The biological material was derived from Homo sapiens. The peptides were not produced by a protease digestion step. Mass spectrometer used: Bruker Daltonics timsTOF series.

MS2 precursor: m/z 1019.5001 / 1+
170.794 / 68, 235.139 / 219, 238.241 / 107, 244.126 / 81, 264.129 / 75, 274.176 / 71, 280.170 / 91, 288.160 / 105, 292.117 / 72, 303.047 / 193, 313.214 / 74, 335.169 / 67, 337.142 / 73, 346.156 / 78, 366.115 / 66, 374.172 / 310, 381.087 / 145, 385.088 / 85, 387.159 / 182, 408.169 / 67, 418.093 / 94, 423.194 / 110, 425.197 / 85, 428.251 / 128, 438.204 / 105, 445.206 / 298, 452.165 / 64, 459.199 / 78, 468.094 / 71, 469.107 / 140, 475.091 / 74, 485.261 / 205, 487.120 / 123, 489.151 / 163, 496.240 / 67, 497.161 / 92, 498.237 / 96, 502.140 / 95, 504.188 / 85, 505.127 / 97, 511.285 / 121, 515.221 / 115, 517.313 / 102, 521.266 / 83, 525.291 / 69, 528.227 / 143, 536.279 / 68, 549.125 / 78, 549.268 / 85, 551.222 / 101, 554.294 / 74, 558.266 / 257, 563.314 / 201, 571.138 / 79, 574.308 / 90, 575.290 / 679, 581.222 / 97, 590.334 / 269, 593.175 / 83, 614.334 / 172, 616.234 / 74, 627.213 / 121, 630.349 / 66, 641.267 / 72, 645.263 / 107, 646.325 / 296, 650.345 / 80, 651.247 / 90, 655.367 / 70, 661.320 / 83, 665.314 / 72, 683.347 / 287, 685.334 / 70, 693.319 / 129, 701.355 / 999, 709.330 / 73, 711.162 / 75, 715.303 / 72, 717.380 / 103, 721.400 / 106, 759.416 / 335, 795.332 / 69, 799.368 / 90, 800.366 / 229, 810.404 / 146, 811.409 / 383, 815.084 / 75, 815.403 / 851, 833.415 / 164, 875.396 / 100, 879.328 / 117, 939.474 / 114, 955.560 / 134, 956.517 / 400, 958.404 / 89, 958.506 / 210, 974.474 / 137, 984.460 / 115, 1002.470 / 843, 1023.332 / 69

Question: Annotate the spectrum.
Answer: b3+ (374.172); b4+ (445.206); y4-NH3+ (558.266); y4+ (575.290); y5+ (646.325); b6-H2O+ (683.347); b6+ (701.355); y6+ (759.416); b7+ (815.403); p-NH3+ (1002.470)

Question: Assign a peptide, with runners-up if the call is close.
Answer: MEIAKQNW
Reliability: confident, 99%